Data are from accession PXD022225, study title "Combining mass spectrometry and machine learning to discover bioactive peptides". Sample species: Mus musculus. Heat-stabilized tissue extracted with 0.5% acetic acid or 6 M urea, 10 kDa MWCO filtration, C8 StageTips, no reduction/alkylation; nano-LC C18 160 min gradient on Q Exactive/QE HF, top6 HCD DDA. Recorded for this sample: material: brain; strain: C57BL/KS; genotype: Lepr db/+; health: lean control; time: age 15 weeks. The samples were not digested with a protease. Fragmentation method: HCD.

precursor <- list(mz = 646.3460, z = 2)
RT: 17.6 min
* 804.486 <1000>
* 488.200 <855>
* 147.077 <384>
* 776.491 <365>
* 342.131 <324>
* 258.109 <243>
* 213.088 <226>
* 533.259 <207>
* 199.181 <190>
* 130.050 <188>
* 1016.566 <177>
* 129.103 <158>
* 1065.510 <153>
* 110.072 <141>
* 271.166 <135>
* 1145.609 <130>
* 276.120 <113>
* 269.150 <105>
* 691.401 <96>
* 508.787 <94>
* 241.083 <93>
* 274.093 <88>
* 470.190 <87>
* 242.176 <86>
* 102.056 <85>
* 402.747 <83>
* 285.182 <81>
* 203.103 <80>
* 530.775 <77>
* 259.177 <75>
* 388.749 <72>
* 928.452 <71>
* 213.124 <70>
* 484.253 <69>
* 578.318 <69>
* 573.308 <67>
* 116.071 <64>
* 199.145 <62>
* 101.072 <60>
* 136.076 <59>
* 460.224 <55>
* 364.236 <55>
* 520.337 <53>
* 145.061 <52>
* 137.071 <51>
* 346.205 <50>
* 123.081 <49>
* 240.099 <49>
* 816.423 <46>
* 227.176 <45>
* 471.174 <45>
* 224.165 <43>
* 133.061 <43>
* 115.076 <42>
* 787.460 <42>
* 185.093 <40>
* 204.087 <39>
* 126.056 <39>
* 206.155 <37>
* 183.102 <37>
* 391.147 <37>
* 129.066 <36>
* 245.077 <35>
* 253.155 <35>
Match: IIHRNGIPDEQ - 99%
Chemical formula: C55H90N18O18 | Calculated monoisotopic mass: 1290.6680 Da | Precursor error: +7.3 ppm | Matched intensity: 74% | Cleavages seen: 8 of 10 | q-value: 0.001 | Protein match: Legumain (Lgmn, O89017) | Protein positions: 57-67 | Observed mass: 1290.677 Da | Order not shown by the fragments: N5-G6
Assignments:
* 804.486 <1000> b7
* 488.200 <855> y4
* 147.077 <384> y1
* 776.491 <365> a7
* 342.131 <324> int. PDE
* 258.109 <243> y2-H2O
* 213.088 <226> int. PD
* 533.259 <207> y9²⁺
* 199.181 <190> a2
* 130.050 <188> y1-NH3
* 1016.566 <177> b9
* 129.103 <158> unknown
* 1065.510 <153> y9
* 110.072 <141> imm. H
* 271.166 <135> unknown
* 1145.609 <130> b10
* 276.120 <113> y2
* 269.150 <105> unknown
* 691.401 <96> b6
* 508.787 <94> b9²⁺
* 241.083 <93> unknown
* 274.093 <88> unknown
* 470.190 <87> y4-H2O
* 242.176 <86> unknown
* 102.056 <85> imm. E
* 402.747 <83> b7²⁺
* 285.182 <81> unknown
* 203.103 <80> unknown
* 530.775 <77> unknown
* 259.177 <75> unknown
* 388.749 <72> unknown
* 928.452 <71> y8
* 213.124 <70> unknown
* 484.253 <69> unknown
* 578.318 <69> unknown
* 573.308 <67> b10²⁺
* 116.071 <64> unknown
* 199.145 <62> unknown
* 101.072 <60> imm. Q
* 136.076 <59> unknown
* 460.224 <55> unknown
* 364.236 <55> b3
* 520.337 <53> b4
* 145.061 <52> unknown
* 137.071 <51> unknown
* 346.205 <50> b6²⁺
* 123.081 <49> unknown
* 240.099 <49> unknown
* 816.423 <46> unknown
* 227.176 <45> b2
* 471.174 <45> y4-NH3
* 224.165 <43> unknown
* 133.061 <43> unknown
* 115.076 <42> unknown
* 787.460 <42> b7-NH3
* 185.093 <40> int. PD-CO
* 204.087 <39> unknown
* 126.056 <39> unknown
* 206.155 <37> unknown
* 183.102 <37> unknown
* 391.147 <37> y3
* 129.066 <36> y1-H2O
* 245.077 <35> int. DE
* 253.155 <35> unknown